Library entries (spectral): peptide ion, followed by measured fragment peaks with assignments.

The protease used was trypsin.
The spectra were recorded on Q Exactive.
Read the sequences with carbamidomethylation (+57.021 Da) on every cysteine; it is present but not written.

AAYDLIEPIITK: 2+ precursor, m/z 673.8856
- 115.087:27 <a2>
- 120.081:43
- 129.102:11 <y1-H2O>
- 136.076:100 <immonium Y>
- 143.081:29 <b2>
- 147.114:8 <y1>
- 159.091:33
- 175.119:25
- 176.107:12
- 183.149:7 <int PI-CO>
- 201.125:7 <int DL-CO>
- 211.145:18 <int PI>
- 213.086:8
- 216.113:6
- 221.128:28
- 229.117:6 <int DL>
- 244.108:12
- 244.165:20
- 248.160:8 <y2>
- 249.123:12
- 251.103:6 <int YD-CO>
- 258.160:6
- 279.098:23 <int YD>
- 284.087:25
- 288.134:7 <b3-H2O>
- 302.098:9
- 306.144:9 <b3>
- 345.156:7
- 350.133:8 <int AYD>
- 351.168:7
- 387.189:7
- 419.244:8
- 421.174:10 <b4>
- 464.226:11
- 534.264:27 <b5>
- 541.334:24
- 571.382:37 <y5>
- 647.350:33 <b6>
- 682.415:12 <y6-H2O>
- 700.425:23 <y6>
- 718.393:25
- 755.428:21
- 813.507:27 <y7>
- 832.436:46
- 854.494:26
- 868.440:8
- 926.583:11 <y8>
- 933.480:47
- 1041.626:24 <y9>
- 1097.603:9
Est. probability: 90%

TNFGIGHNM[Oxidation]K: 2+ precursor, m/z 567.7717
- 157.097:5
- 159.076:4
- 161.982:3
- 171.077:17
- 172.072:7
- 175.107:6
- 175.121:5
- 181.061:8
- 185.092:6
- 188.103:10 <a2>
- 198.088:8 <b2-H2O>
- 199.072:9 <b2-NH3>
- 203.102:8
- 216.098:100 <b2>
- 220.076:5
- 230.114:5
- 234.124:7 <int NF-CO>
- 242.114:5
- 248.069:5
- 252.110:5 <int HN>
- 262.118:7 <int NF>
- 284.126:5
- 309.131:5 <int GHN>
- 344.192:5 <y3-CH4SO>
- 346.143:5 <b3-NH3>
- 363.167:5 <b3>
- 375.168:6
- 401.214:7
- 403.162:9 <b4-NH3>
- 408.193:22 <y3>
- 420.190:9 <b4>
- 428.231:6
- 538.275:35 <y5-CH4SO>
- 545.257:8
- 584.259:7
- 602.272:45 <y5>
- 651.352:7
- 708.382:41 <y7-CH4SO>
- 715.357:10 <y6>
- 731.394:35
- 754.368:6
- 772.383:38 <y7>
- 802.426:7
- 855.454:25 <y8-CH4SO>
- 919.446:28 <y8>
- 930.492:16
Est. probability: 99%